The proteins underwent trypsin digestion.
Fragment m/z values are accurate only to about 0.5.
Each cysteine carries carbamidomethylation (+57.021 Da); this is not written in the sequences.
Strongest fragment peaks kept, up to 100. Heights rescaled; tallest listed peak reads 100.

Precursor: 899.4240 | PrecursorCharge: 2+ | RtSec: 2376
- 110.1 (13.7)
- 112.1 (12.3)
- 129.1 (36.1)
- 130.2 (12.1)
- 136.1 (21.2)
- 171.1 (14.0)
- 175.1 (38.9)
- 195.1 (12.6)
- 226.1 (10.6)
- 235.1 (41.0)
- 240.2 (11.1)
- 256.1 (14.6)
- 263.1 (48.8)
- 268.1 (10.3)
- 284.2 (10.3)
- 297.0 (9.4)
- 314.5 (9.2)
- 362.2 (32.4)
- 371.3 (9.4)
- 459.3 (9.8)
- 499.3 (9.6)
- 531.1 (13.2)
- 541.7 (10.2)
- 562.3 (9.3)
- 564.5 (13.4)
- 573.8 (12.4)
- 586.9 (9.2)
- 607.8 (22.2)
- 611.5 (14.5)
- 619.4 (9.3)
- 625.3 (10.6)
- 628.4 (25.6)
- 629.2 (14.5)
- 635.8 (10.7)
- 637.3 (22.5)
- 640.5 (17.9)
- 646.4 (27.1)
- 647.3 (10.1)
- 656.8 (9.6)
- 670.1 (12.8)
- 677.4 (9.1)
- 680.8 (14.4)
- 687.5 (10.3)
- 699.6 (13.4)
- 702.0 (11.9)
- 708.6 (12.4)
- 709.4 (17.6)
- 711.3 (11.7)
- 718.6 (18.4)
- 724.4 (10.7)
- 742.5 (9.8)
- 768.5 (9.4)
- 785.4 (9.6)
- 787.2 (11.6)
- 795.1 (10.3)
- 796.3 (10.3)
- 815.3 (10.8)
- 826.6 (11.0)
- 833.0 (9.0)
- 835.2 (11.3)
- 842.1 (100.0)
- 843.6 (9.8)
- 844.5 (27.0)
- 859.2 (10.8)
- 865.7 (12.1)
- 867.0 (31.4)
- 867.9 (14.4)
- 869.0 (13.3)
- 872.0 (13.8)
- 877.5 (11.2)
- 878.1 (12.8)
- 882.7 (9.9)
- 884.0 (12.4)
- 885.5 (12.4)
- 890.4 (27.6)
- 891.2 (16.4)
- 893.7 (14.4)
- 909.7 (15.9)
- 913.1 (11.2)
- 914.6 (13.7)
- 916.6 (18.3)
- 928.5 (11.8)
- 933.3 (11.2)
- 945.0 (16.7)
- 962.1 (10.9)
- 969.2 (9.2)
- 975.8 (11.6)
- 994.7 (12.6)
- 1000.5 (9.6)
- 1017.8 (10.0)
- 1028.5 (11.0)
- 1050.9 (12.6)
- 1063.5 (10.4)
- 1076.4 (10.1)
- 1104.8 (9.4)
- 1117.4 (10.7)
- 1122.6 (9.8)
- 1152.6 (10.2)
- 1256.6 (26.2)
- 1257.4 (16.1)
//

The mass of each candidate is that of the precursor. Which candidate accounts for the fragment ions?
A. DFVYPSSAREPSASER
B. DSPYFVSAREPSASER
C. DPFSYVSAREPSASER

A fits best.

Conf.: 99%
Annotation: 136.1 imm. Y | 175.1 y1+ | 235.1 a2+ | 263.1 b2+ | 362.2 b3+ | 646.4 y6+ | 647.3 y6+ M+1 | 709.4 b6+ | 768.5 y14++ or a7+ | 796.3 b7+ | 842.1 y15++ | 890.4 p-H2O++ | 1152.6 b10+